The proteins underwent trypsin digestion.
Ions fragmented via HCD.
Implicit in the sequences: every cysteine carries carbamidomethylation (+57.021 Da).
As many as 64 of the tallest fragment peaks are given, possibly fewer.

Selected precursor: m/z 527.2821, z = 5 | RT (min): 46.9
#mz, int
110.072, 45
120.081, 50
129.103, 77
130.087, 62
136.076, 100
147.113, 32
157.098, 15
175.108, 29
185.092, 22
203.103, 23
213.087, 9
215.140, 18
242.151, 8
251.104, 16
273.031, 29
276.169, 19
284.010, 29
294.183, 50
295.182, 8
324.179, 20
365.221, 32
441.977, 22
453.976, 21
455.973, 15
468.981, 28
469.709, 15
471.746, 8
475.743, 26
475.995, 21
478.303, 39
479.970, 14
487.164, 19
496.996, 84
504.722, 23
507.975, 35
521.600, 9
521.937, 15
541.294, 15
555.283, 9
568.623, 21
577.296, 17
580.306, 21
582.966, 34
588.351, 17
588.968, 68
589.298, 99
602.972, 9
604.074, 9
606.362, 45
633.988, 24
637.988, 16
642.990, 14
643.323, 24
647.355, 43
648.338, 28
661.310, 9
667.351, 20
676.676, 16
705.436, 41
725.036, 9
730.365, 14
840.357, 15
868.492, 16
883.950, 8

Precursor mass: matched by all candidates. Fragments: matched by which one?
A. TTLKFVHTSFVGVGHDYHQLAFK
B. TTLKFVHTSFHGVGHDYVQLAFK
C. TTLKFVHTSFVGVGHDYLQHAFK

B
b and y ions with a match: 7 for A, 13 for B and 5 for C.

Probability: 99%
Explained peaks:
| m/z | ion |
|---|---|
| 110.072 | immonium H |
| 120.081 | immonium F |
| 129.103 | y1-H2O |
| 130.087 | y1-NH3 |
| 136.076 | immonium Y |
| 147.113 | y1 |
| 157.098 | GV internal |
| 175.108 | a2 |
| 185.092 | b2-H2O |
| 203.103 | b2 |
| 215.140 | TL internal |
| 242.151 | QL internal |
| 276.169 | y2-H2O |
| 294.183 | y2 |
| 365.221 | y3 |
| 478.303 | y4 |
| 580.306 | y10-H2O^2+ |
| 588.968 | b16^3+ |
| 589.298 | y10^2+ |
| 606.362 | y5 |
| 643.323 | b17^3+ |
| 667.351 | y12^2+ |
| 705.436 | y6 |
| 730.365 | y19^3+ |
| 868.492 | y7 |